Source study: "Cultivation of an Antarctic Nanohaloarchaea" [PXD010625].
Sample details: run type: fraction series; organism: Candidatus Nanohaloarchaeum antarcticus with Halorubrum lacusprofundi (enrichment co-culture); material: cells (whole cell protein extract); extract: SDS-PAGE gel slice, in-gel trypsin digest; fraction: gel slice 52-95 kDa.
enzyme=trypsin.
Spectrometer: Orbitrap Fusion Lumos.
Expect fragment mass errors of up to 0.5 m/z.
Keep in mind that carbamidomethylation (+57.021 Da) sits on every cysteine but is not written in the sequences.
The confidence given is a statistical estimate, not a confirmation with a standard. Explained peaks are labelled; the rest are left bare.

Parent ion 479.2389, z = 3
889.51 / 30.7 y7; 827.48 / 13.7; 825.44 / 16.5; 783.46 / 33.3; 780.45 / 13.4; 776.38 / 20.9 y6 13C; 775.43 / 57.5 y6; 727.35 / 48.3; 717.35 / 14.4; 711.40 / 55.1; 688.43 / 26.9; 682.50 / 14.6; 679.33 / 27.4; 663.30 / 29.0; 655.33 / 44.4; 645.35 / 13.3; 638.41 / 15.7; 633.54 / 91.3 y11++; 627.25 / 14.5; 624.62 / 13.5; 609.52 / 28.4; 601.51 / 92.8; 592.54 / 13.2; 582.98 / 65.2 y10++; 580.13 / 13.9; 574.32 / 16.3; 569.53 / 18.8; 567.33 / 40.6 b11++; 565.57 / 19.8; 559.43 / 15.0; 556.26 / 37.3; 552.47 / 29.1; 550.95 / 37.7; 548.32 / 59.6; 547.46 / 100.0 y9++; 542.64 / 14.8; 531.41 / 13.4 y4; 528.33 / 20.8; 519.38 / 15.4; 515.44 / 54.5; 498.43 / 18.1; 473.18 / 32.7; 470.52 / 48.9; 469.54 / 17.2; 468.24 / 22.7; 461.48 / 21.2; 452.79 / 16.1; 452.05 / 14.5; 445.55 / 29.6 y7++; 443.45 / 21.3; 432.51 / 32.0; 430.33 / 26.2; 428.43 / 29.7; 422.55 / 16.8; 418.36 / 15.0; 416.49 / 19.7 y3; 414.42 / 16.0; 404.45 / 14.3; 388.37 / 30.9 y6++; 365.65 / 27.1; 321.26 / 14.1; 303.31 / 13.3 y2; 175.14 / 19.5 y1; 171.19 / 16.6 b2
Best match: AVTAGM(ox)NPM(ox)DLKR, probability 0.99
Mods: oxidation on M6 and oxidation on M9
Chemical formula: C58H102N18O20S2
Theoretical neutral mass: 1434.6959 Da
Share of listed intensity explained: 30%
Neutral mass: 1434.695 Da
Order taken from the database: A1-V2, G5-M6, P8-M9